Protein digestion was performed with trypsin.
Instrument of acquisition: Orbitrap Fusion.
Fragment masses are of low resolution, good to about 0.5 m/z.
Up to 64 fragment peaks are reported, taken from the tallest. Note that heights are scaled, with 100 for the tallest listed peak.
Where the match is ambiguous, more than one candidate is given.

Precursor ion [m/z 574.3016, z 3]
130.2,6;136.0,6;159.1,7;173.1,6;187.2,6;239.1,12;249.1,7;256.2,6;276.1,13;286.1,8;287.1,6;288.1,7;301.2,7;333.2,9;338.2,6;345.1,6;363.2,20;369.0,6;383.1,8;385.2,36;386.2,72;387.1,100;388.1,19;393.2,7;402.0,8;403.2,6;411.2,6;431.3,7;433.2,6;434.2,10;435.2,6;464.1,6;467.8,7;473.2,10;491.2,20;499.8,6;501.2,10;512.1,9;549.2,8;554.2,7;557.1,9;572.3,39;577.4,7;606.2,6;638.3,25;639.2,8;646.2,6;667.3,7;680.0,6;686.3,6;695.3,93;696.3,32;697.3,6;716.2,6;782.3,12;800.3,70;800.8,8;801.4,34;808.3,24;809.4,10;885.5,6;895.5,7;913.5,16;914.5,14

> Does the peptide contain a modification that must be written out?
No, none to report.

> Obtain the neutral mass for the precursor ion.
1719.883 Da, the result of (m/z minus 1.00728) times 3.

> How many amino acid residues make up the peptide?
16 amino acid residues.

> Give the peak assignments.
276.1 y2, 363.2 y3, 434.2 y4, 491.2 y5, 638.3 y6, 695.3 y7, 808.3 y8, 239.1 b2, 338.2 b3, 501.2 b4, 572.3 b5, 800.3 b7, 913.5 b8, 680.0 b13^2, 345.1 y3-H2O, 554.2 b5-H2O, 667.3 b6-H2O, 782.3 b7-H2O, 895.5 b8-H2O, 473.2 y5-H2O or a4, 136.0 imm Y, 639.2 y6 iso1, 696.3 y7 iso1, 809.4 y8 iso1

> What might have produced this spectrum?
HTVYALDLLGFGASEK
Assignment confidence: secure, 99%

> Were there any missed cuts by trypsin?
Zero missed sites.

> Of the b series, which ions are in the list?
b2, b3, b4, b5, b7, b8 and b13.

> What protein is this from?
Alpha/beta hydrolase fold (Tery_0931, Q117J8), residues 35 to 50.

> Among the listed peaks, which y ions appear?
y2, y3, y4, y5, y6, y7 and y8.